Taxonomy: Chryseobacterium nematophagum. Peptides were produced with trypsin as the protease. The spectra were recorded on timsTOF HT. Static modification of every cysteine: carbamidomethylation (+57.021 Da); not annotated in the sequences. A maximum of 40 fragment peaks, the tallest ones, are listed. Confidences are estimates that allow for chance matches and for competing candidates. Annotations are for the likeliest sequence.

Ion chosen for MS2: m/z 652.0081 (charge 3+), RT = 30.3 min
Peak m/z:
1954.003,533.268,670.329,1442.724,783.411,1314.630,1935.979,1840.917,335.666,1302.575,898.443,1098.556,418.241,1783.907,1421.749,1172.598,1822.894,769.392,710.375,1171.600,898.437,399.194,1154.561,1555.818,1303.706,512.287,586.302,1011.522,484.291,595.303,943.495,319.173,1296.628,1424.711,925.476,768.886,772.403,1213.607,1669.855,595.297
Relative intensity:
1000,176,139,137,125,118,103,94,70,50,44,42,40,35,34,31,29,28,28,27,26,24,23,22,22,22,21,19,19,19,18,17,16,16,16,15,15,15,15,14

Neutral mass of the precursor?
1953.002 Da [(m/z − 1.00728) × 3].

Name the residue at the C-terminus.
It is arginine (R).

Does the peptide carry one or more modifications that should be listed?
No modifications to list.

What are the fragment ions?
y3 319.173 | y4 418.241 | y5 533.268 | y6 670.329 | y6 2+ 335.666 | y7 783.411 | y8 898.437 | y9 1011.522 | y10 1098.556 | y12 1314.630 | y13 1442.724 | y14 1555.818 | y15 1669.855 | y16 1783.907 | y16 3+ 595.303 | y17 1840.917 | b4 399.194 | b5 512.287 | b9 943.495 | b11 1171.600 | b11 2+ 586.302 | b13 1421.749 | b14 2+ 768.886 | y12-H2O 1296.628 | y13-H2O 1424.711 | y17-H2O 1822.894 | b7-NH3 710.375 | b9-H2O 925.476 | b11-NH3 1154.561 | a5 484.291 | p 1954.003 | b14 2+ isotope 769.392 | b11 isotope 1172.598

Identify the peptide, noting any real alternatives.
LGNNLKSESIDIHDVSGR
ID confidence: almost certain